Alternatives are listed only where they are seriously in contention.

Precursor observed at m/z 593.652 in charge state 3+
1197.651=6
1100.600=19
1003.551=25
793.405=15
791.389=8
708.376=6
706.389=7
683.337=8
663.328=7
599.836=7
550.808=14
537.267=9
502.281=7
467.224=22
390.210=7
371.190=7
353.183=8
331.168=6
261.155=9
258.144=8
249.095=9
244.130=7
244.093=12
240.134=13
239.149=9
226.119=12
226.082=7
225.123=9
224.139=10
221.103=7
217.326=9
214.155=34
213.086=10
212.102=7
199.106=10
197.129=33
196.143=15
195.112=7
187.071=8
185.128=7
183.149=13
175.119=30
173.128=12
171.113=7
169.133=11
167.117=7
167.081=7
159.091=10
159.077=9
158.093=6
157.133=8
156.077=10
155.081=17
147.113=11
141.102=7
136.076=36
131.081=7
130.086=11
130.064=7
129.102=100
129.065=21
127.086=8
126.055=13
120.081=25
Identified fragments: y1 +R 175.119 | y3 +TN 390.210 | y6 +STK 706.389 | y7 +S 793.405 | y9 +PL 1003.551 | y9++ 502.281 | y10 +P 1100.600 | y10++ 550.808 | y11 +P 1197.651 | b3 +QIE 371.190 | y1-NH3 158.093 | b2-H2O 224.139 | b2-NH3 225.123 | b3-H2O 353.183 | b4-H2O 467.224 | a2 214.155
Sequences that fit:
1) QIENPPPPLSSTKTNR, probability 99%
Modified residues: none
Formula: C76H127N23O26
Calculated mass: 1777.9323 Da
Bonds covered: 8 of 15
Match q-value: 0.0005

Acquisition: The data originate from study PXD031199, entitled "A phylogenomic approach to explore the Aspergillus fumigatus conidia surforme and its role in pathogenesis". Cleavage enzyme: trypsin. The measurements were made on Q Exactive HF.